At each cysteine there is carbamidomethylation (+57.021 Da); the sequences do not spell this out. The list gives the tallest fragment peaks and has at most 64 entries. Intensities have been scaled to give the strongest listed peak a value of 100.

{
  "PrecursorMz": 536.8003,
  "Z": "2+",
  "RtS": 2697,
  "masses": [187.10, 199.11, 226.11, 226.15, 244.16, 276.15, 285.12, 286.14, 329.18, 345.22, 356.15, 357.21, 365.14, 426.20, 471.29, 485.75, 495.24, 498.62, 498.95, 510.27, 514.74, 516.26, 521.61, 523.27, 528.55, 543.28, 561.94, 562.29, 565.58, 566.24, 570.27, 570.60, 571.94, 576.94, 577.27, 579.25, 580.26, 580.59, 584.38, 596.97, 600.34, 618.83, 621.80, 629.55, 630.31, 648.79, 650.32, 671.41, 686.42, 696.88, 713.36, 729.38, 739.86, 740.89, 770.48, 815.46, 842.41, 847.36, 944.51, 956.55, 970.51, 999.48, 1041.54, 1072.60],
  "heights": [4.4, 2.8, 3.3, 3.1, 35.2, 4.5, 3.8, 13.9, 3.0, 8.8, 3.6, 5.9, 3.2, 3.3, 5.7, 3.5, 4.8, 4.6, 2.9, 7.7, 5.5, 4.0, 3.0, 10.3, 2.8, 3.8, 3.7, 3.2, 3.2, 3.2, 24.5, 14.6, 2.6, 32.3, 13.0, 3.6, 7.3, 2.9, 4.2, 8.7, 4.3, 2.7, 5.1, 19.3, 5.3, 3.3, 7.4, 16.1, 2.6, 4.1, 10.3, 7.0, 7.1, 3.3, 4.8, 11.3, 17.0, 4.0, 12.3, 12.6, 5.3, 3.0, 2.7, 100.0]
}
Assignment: KEELLDGIR [90%]
PTMs: none
Chemical formula: C46H81N13O16
Precursor error: -5.9 ppm
Explained intensity: 24%
Bonds covered: 4 of 8
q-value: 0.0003
From protein: Predicted transcriptional regulator (CPM_1735, A0A1N5WD97)
Protein positions: 80-88
Species: Cuniculiplasma divulgatum
Measured neutral mass: 1071.586 Da
Ion assignments: 345.22 is y3, 686.42 is y6, 815.46 is y7, 944.51 is y8, 1072.60 is parent

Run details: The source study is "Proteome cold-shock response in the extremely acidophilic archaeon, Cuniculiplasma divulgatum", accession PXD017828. The sample comes from Cuniculiplasma divulgatum. Sample conditions: strain: S5 (JCM 30642T); material: cells; medium: modified DSMZ medium 88. Protease: trypsin.